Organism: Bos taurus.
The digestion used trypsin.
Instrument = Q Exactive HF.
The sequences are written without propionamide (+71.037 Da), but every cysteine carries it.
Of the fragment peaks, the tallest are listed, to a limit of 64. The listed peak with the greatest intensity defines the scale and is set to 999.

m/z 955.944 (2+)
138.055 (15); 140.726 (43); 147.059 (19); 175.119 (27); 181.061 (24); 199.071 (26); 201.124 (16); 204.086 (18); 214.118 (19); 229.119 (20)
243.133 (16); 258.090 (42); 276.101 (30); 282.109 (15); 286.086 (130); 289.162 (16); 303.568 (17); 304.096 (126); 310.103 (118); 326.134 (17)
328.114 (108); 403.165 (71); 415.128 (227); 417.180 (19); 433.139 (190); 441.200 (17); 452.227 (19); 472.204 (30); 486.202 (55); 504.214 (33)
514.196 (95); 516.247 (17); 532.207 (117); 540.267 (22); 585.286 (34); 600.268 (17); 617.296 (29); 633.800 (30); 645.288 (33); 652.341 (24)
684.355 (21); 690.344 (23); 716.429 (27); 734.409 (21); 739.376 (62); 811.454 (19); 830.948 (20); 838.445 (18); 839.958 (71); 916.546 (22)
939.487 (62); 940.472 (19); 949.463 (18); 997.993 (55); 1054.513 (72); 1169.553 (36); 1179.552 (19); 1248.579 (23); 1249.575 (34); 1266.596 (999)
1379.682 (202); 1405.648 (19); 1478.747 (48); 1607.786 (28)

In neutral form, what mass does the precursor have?
Computed: 1909.873 Da. Method: (m/z − 1.00728) × 2.

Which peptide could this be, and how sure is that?
ECEVLPDDTVSSLYNR
How sure: 0.99

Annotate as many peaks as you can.
175.119 = y(1)+; 201.124 = TV internal; 229.119 = EV internal; 276.101 = a(2)+; 286.086 = b(2)-H2O+; 289.162 = y(2)+; 304.096 = b(2)+; 328.114 = PDD internal; 403.165 = CEV internal; 415.128 = b(3)-H2O+; 433.139 = b(3)+; 441.200 = LPDD internal; 452.227 = y(3)+; 504.214 = a(4)+; 514.196 = b(4)-H2O+; 516.247 = CEVL internal; 532.207 = b(4)+; 617.296 = a(5)+; 633.800 = y(11)++; 645.288 = b(5)+; 652.341 = y(5)+; 690.344 = y(12)++; 739.376 = y(6)+; 838.445 = y(7)+; 939.487 = y(8)+; 1054.513 = y(9)+; 1169.553 = y(10)+; 1248.579 = y(11)-H2O+; 1249.575 = y(11)-NH3+; 1266.596 = y(11)+; 1379.682 = y(12)+; 1478.747 = y(13)+; 1607.786 = y(14)+

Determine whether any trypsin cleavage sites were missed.
None were missed.

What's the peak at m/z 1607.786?
m/z: 1607.786 | Ion: y(14)+ | Description: the last 14 residues (EVLPDDTVSSLYNR), charge 1+